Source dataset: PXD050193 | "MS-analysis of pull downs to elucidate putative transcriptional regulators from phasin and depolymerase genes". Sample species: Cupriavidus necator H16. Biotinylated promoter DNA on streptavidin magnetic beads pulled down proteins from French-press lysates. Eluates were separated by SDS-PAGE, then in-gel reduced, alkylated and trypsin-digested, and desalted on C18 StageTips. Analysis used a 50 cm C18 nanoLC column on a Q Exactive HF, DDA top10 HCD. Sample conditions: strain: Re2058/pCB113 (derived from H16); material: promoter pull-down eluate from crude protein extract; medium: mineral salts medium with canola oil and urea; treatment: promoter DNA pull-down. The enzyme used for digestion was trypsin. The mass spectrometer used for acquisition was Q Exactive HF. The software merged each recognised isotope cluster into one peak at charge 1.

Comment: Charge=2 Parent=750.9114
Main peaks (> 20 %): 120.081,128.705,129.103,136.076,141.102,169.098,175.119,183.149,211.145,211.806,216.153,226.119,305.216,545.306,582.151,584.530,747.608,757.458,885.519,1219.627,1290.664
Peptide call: LPAGNYQLVVEAAR
Probability: 90%
Monoisotopic mass: 1499.8096 Da
Error: -0.9 ppm
Intensity explained: 62%
Protein's organism: Cupriavidus necator
Order taken from the database: L1-P2, G4-Y6, L8-V9, V10-A13
Peaks accounted for:
* 136.076 = Y immonium
* 141.102 = int PA-CO
* 169.098 = int PA
* 175.119 = y1
* 183.149 = a2
* 211.145 = b2
* 226.119 = int PAG
* 545.306 = y5
* 757.458 = y7
* 885.519 = y8
* 1219.627 = y11
* 1290.664 = y12